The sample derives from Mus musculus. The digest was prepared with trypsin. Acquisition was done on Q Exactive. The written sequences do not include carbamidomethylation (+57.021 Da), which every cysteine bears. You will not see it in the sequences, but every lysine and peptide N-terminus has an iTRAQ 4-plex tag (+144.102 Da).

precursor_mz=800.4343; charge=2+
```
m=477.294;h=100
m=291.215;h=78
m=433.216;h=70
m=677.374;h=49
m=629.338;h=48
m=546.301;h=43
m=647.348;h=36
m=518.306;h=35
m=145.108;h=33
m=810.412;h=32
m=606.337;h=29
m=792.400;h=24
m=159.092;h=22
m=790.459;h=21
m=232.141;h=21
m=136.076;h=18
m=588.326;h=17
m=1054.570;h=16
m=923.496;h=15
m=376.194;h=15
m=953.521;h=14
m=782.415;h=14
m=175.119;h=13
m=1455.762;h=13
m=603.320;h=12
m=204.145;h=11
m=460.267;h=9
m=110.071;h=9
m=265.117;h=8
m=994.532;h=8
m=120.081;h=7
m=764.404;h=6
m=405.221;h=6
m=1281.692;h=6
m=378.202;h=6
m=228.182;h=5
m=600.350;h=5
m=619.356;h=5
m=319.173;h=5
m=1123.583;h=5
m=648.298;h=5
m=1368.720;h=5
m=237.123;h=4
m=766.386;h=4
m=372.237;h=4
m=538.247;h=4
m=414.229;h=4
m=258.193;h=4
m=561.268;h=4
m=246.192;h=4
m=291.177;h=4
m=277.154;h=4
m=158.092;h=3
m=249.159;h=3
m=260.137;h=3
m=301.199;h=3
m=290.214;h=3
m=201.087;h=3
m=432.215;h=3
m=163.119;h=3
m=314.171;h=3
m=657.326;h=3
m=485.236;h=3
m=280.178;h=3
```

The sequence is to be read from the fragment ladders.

With a charge of 2+, the precursor at m/z 800.4343 amounts to 1598.854 Da as a neutral molecule.

y ions in order from the C-terminus, measured from water plus a proton (19.018):
y1 291.215: +272.197 = K(+144.10)
y2 477.294: +186.079 = W
y3 606.337: +129.043 = E
y4 677.374: +71.037 = A
y5 790.459: +113.085 = L/I
y6 953.521: +163.062 = Y
y7 1054.570: +101.049 = T
y? 1281.692: +227.122 = a gap (could be A + R, or L/I + N, or Q + V, in either order)
y? 1368.720: +87.028 = S
From the last y ion to the whole peptide (MH+): 231.14 = S with the terminal +144.10

b ladder, read from the N-terminal end, beginning with a proton (1.007):
b1 232.141: +231.134 = S with the terminal +144.10
b2 319.173: +87.032 = S
b3 376.194: +57.021 = G
b4 433.216: +57.022 = G
b5 546.301: +113.085 = L/I
b6 647.348: +101.047 = T
b7 810.412: +163.064 = Y
b8 923.496: +113.084 = L/I
b9 994.532: +71.036 = A
b10 1123.583: +129.051 = E
From: last b ion; to: whole peptide (MH+ - H2O); difference: 458.27 = a gap (could be K(+144.10) + W, in either order)

Sequence matched: SSGGLTYIAEWK (theoretical mass 1598.855 Da). Telling L from I takes more than these masses.

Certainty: 0.99
Marked peaks:
* 136.076 = Imm-Y
* 145.108 = intact tag
* 159.092 = Imm-W
* 201.087 = int(AE)
* 204.145 = a1
* 232.141 = b1
* 237.123 = int(TY-CO)
* 249.159 = int(YI-CO)
* 265.117 = int(TY)
* 277.154 = int(YI)
* 291.177 = a2
* 291.215 = y1
* 314.171 = int(IAE)
* 319.173 = b2
* 376.194 = b3
* 378.202 = int(LTY)
* 405.221 = a4
* 433.216 = b4
* 460.267 = y2-NH3
* 477.294 = y2
* 518.306 = a5
* 546.301 = b5
* 588.326 = y3-H2O
* 606.337 = y3
* 619.356 = a6
* 629.338 = b6-H2O
* 647.348 = b6
* 677.374 = y4
* 782.415 = a7
* 790.459 = y5
* 792.400 = b7-H2O
* 810.412 = b7
* 923.496 = b8
* 953.521 = y6
* 994.532 = b9
* 1054.570 = y7
* 1123.583 = b10
* 1281.692 = y10
* 1368.720 = y11